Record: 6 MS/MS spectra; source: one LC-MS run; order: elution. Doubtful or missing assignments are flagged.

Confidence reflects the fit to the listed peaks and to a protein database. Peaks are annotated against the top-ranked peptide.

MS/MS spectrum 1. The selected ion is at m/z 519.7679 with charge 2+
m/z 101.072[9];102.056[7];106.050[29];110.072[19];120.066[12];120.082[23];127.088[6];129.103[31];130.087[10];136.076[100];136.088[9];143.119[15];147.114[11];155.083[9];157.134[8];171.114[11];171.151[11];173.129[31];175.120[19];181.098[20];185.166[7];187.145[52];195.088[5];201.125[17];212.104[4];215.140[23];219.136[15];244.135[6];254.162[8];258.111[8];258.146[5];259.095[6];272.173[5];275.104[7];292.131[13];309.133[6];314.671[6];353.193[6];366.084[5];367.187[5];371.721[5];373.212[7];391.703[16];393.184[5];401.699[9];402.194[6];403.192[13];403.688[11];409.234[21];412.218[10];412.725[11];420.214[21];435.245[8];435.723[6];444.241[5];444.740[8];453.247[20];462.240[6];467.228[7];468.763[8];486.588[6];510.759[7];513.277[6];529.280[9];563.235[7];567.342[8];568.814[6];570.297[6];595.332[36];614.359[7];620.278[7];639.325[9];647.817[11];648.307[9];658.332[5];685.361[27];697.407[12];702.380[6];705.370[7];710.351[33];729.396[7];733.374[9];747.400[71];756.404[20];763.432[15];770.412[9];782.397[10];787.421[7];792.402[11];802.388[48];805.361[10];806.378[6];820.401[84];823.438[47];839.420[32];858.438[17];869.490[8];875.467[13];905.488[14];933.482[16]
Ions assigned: 101.072 [imm. Q], 106.050 [y1], 136.076 [imm. Y], 201.125 [y2-18], 219.136 [y2], 275.104 [b2-17], 292.131 [b2], 367.187 [b6^2], 401.699 [b7-18^2], 402.194 [b7-17^2], 510.759 [prec-18^2], 620.278 [b5], 705.370 [a6], 729.396 [y7-18], 733.374 [b6], 747.400 [y7], 792.402 [a7], 802.388 [b7-18], 820.401 [b7], 858.438 [y8-17], 875.467 [y8], 905.488 [a8], 933.482 [b8]
Top hit: YQGRDLSLS
Certainty: 99%
Error: +6.8 ppm; Bond coverage: 6 of 8; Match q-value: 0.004; Cleavage: one end was not made by the enzyme

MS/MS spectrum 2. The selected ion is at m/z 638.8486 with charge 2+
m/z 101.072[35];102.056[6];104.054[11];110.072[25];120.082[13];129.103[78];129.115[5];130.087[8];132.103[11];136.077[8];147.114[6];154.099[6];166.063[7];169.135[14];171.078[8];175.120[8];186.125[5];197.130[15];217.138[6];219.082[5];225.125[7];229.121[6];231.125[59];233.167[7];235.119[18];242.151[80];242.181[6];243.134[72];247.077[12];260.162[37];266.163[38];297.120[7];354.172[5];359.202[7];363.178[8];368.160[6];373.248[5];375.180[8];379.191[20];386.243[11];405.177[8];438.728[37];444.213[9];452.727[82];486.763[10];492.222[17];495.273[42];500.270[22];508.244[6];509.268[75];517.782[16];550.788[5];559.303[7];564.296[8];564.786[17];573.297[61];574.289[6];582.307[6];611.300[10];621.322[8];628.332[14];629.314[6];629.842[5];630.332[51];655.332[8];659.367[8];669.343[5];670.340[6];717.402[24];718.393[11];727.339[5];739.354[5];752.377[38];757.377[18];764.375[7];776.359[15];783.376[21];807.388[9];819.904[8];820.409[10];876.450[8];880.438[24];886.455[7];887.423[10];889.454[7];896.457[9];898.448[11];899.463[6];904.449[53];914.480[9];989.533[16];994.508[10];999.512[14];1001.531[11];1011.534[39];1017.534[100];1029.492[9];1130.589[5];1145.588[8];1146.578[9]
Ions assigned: 101.072 [imm. Q], 102.056 [imm. E], 110.072 [imm. H], 120.082 [imm. F], 132.103 [y1], 235.119 [internal-HP], 242.151 [y2-18], 243.134 [y2-17], 260.162 [y2], 266.163 [b2], 363.178 [internal-PHQ], 373.248 [y3], 379.191 [b6^2], 405.177 [internal-QEF], 444.213 [b7-17^2], 452.727 [b7^2], 492.222 [internal-PHQE], 500.270 [b4], 509.268 [b8^2], 564.296 [b9-18^2], 564.786 [b9-17^2], 573.297 [b9^2], 611.300 [b5-17], 628.332 [b5], 629.842 [prec-18^2], 630.332 [prec-17^2], 739.354 [b6-18], 752.377 [internal-PHQEFI], 757.377 [b6], 876.450 [a7], 887.423 [b7-17], 896.457 [y7-18], 904.449 [b7], 914.480 [y7], 989.533 [a8], 994.508 [y8-17], 999.512 [b8-18], 1011.534 [y8], 1017.534 [b8], 1130.589 [y9-18], 1145.588 [b9]
Top hit: KHPHQEFIQL
Certainty: 99%
Error: +8.0 ppm; Bond coverage: 8 of 9; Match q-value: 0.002; Cleavage: one end was not made by the enzyme

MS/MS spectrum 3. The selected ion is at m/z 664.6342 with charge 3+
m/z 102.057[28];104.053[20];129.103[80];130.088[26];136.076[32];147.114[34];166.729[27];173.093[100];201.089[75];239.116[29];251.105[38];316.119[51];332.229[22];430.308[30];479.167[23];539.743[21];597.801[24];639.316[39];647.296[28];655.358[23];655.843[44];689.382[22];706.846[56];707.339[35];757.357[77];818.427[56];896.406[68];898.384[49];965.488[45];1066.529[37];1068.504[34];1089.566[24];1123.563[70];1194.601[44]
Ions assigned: 102.057 [imm. E], 104.053 [imm. M], 129.103 [y1-18], 130.088 [y1-17], 136.076 [imm. Y], 147.114 [y1], 173.093 [a2], 201.089 [b2], 316.119 [b3], 332.229 [y3], 597.801 [y11^2], 706.846 [y13^2], 757.357 [y14^2], 818.427 [y7], 896.406 [y16^2], 965.488 [y8], 1066.529 [y9], 1123.563 [y10], 1194.601 [y11]
Top hit: AEDYTSMAGTFGEYHGKK
Certainty: 99%
Error: +3.9 ppm; Bond coverage: 11 of 17; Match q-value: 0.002; Cleavage: one end was not made by the enzyme

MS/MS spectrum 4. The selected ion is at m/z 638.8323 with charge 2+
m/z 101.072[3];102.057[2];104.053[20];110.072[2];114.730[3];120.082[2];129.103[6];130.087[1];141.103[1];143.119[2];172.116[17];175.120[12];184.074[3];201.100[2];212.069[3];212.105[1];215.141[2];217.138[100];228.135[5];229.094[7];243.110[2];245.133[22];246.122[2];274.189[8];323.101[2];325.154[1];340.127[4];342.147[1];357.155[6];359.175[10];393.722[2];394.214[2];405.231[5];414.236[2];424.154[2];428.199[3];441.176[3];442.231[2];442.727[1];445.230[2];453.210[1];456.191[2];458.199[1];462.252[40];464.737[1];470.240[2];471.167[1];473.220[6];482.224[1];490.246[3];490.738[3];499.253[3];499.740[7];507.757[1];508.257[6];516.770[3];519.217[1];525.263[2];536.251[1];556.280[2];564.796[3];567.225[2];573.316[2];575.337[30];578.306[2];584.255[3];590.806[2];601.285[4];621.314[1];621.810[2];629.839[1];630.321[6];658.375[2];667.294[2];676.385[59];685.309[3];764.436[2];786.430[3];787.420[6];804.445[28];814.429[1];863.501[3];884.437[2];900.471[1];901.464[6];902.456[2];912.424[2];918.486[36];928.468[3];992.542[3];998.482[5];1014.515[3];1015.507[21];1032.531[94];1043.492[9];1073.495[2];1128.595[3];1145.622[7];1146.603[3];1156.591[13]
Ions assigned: 101.072 [imm. Q], 104.053 [imm. M], 175.120 [y1], 201.100 [internal-NN-28], 215.141 [internal-TL], 217.138 [a2], 228.135 [internal-IN], 229.094 [internal-NN], 243.110 [internal-NQ], 245.133 [b2], 274.189 [y2], 342.147 [b3-17], 357.155 [internal-NNQ], 359.175 [b3], 393.722 [y7-18^2], 394.214 [y7-17^2], 405.231 [y3], 445.230 [y4-17], 456.191 [b4-17], 458.199 [internal-NNQT], 462.252 [y4], 470.240 [internal-INNQ], 473.220 [b4], 508.257 [y9-17^2], 516.770 [y9^2], 564.796 [y10-17^2], 573.316 [y10^2], 575.337 [y5], 584.255 [b5-17], 601.285 [b5], 630.321 [prec-17^2], 658.375 [y6-18], 676.385 [y6], 786.430 [y7-18], 787.420 [y7-17], 804.445 [y7], 900.471 [y8-18], 901.464 [y8-17], 918.486 [y8], 1014.515 [y9-18], 1015.507 [y9-17], 1032.531 [y9], 1128.595 [y10-17], 1145.622 [y10]
Top hit: MINNQTLGMVR
Certainty: 99%
Error: +5.7 ppm; Bond coverage: 10 of 10; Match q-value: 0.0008; Cleavage: one end was not made by the enzyme

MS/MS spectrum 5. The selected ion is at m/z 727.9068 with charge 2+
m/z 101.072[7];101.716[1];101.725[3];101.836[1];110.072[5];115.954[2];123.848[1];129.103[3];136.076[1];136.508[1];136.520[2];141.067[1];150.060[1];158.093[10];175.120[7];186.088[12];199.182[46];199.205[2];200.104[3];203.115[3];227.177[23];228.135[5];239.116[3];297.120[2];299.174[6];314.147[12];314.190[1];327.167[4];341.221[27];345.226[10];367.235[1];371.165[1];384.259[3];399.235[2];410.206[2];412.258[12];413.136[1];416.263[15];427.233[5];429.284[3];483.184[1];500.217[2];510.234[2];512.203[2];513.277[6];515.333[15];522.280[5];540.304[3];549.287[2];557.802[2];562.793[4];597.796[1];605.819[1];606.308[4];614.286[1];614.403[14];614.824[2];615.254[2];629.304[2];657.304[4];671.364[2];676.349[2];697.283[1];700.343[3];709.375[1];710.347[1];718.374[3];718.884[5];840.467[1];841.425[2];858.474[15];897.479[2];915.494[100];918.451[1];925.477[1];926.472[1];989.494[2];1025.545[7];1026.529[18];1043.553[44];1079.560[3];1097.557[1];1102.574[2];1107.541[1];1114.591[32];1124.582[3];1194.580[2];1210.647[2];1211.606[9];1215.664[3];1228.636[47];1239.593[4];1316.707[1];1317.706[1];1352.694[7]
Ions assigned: 101.072 [imm. Q], 158.093 [y1-17], 175.120 [y1], 186.088 [internal-NA], 199.182 [a2], 200.104 [internal-AQ], 227.177 [b2], 228.135 [internal-LN], 299.174 [internal-LNA], 314.147 [internal-NAQ], 341.221 [b3], 345.226 [y3], 399.235 [y4-17], 412.258 [b4], 416.263 [y4], 427.233 [internal-LNAQ], 513.277 [y10-18^2], 515.333 [y5], 522.280 [y10^2], 549.287 [y11-17^2], 557.802 [y11^2], 605.819 [y12-18^2], 606.308 [y12-17^2], 614.403 [y6], 614.824 [y12^2], 671.364 [y13^2], 840.467 [y8-18], 858.474 [y8], 897.479 [y9-18], 915.494 [y9], 1025.545 [y10-18], 1026.529 [y10-17], 1043.553 [y10], 1097.557 [y11-17], 1114.591 [y11], 1211.606 [y12-17], 1228.636 [y12]
Top hit: LLNAQGEDVVAGIR
Certainty: 50%
Not ruled out: LINAQGEDVVAGIR (confidence 50%)

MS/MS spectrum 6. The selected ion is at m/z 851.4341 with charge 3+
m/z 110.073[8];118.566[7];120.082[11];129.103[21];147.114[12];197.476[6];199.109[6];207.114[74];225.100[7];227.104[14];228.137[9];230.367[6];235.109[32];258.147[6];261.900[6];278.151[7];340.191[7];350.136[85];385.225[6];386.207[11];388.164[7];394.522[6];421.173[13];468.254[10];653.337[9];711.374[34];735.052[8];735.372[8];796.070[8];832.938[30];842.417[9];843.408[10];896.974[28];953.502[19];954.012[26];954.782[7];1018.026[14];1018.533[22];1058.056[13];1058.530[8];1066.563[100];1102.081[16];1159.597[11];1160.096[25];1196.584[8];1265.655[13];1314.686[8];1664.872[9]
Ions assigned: 120.082 [imm. F], 129.103 [y1-18], 147.114 [y1], 199.109 [internal-PE-28], 207.114 [a2], 227.104 [internal-PE], 228.137 [internal-VQ], 235.109 [b2], 258.147 [y2-17], 340.191 [internal-PEL], 350.136 [b3], 385.225 [y3-18], 386.207 [y3-17], 421.173 [b4], 735.052 [y19^3], 832.938 [y14^2], 896.974 [y15^2], 953.502 [y16^2], 954.012 [y16^2 M+1], 1018.026 [y17^2], 1018.533 [y17^2 M+1], 1058.056 [y18-17^2], 1066.563 [y18^2], 1102.081 [y19^2], 1159.597 [y20^2], 1160.096 [y20^2 M+1], 1265.655 [y10], 1664.872 [y14]
Top hit: SFDAPELQGQTITIDRDYVQQK
Certainty: 90%
Error: +9.8 ppm; Bond coverage: 9 of 21; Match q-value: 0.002; Cleavage: one end was not made by the enzyme

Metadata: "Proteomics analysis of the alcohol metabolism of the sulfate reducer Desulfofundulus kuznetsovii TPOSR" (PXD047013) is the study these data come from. Material from Desulfofundulus sp. TPOSR was analysed. Experimental condition: strain: TPOSR (DSM 110707); genome: GCF_011393055.1; material: cells; treatment: methanol (20 mM) as electron donor; time: mid-exponential phase. The digesting enzyme was trypsin. Note that the data were acquired on Orbitrap Exploris 480 with HCD fragmentation.